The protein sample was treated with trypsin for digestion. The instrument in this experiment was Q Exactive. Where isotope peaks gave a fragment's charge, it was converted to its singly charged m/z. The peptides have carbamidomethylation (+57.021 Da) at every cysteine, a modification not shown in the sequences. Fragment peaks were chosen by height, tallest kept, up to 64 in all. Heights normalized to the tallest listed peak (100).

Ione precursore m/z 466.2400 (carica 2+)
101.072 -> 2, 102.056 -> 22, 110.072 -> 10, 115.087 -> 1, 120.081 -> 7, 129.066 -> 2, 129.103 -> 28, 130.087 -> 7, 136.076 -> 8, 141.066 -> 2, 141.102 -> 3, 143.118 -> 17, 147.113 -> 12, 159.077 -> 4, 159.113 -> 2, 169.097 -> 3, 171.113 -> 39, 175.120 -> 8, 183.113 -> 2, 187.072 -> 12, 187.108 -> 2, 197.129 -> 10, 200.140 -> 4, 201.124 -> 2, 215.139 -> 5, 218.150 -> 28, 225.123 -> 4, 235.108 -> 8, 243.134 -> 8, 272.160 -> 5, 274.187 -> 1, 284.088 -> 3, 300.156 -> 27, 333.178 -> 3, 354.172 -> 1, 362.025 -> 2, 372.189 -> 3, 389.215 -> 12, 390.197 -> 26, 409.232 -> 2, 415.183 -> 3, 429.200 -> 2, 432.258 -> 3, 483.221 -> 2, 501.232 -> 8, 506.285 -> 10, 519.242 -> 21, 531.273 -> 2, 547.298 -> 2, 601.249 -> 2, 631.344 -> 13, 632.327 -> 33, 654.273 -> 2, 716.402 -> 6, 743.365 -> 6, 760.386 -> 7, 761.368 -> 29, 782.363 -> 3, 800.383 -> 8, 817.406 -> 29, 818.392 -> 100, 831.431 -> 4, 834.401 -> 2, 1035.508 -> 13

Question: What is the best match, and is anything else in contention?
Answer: LGELEGN[Deamidated]AK
Assignment confidence: 99%
Close rivals: none in contention

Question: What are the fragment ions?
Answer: 818.392 [y8] | 171.113 [b2] | 632.327 [y6] | 761.368 [y7] | 129.103 [y1-H2O] | 218.150 [y2] | 300.156 [b3] | 390.197 [y4] | 102.056 [imm(E)] | 519.242 [y5] | 143.118 [a2] | 147.113 [y1] | 187.072 [internal-GE] | 800.383 [y8-H2O] | 501.232 [y5-H2O] | 243.134 [internal-EL] | 130.087 [y1-NH3] | 743.365 [y7-H2O] | 215.139 [internal-EL-CO] | 272.160 [a3] | 200.140 [y2-H2O] | 159.077 [internal-GE-CO] | 225.123 [internal-EL-H2O] | 372.189 [y4-H2O] | 333.178 [y3] | 415.183 [internal-LEGN[Deamidated]] | 429.200 [internal-GELE] | 201.124 [y2-NH3]

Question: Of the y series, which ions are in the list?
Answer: y1, y2, y3, y4, y5, y6, y7 and y8.

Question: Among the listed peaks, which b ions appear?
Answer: b2 and b3.